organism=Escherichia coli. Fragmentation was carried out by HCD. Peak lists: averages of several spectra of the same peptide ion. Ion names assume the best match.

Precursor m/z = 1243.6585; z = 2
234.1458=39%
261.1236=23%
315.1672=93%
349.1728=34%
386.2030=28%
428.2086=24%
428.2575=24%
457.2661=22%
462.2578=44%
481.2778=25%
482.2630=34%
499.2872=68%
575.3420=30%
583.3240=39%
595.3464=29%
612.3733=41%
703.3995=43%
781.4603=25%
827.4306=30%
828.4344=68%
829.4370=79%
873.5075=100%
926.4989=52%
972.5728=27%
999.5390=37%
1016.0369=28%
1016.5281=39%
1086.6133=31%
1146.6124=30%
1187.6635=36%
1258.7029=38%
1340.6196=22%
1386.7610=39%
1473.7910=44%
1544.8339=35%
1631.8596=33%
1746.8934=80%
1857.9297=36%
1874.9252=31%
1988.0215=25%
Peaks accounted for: 234.1458 y2; 349.1728 y3; 462.2578 y4; 575.3420 y5; 703.3995 y6; 873.5075 y8; 972.5728 y9; 1086.6133 y10; 1187.6635 y11; 1258.7029 y12; 1386.7610 y14; 1473.7910 y15; 1544.8339 y16; 1631.8596 y17; 1746.8934 y18; 1988.0215 y20; 315.1672 b3; 499.2872 b5; 612.3733 b6; 1857.9297 y19-NH3; 481.2778 b5-H2O; 482.2630 b5-NH3; 595.3464 b6-NH3; 386.2030 int(ATNV); 428.2086 int(ALQN[Deamidated])
Shortlist:
- TNVLALQN[Deamidated]SASGAATNVGIQILDSK - very strong
Explained intensity: 66%
Backbone bonds with an ion: 18 of 24
Residues the ladder does not order: T1-V3, L4-A5, G12-A13, G18-I19, S24-K25